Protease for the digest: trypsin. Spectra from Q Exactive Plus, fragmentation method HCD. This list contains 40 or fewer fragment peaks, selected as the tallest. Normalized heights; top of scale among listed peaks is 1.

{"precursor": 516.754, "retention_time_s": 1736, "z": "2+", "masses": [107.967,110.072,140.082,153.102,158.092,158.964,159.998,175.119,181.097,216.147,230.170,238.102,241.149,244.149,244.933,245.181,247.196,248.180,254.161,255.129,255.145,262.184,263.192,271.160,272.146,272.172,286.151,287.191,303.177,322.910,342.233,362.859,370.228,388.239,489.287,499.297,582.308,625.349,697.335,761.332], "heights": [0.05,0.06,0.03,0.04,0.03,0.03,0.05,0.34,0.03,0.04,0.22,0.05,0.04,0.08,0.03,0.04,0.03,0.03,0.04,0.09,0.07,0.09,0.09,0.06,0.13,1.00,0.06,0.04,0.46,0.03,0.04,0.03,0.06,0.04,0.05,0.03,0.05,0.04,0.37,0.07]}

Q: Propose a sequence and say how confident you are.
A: [+229.1629]-GM[+15.9949]PDDPR
Assignment confidence: 90%
Alternative assignments: nothing close

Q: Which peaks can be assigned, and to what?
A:
175.119 → y1 +R
272.172 → y2 +P
287.191 → b1 +[+229.1629]-G
761.332 → b5
158.092 → y1-NH3
254.161 → y2-H2O
255.145 → y2-NH3
370.228 → b2-CH4SO
582.308 → b4-CH4SO
697.335 → b5-CH4SO
230.170 → intact tag

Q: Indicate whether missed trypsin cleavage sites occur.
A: Missed sites: 0.

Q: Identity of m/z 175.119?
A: The peak at m/z 175.119 is assigned to y1, which represents the last residue (R), charge 1+.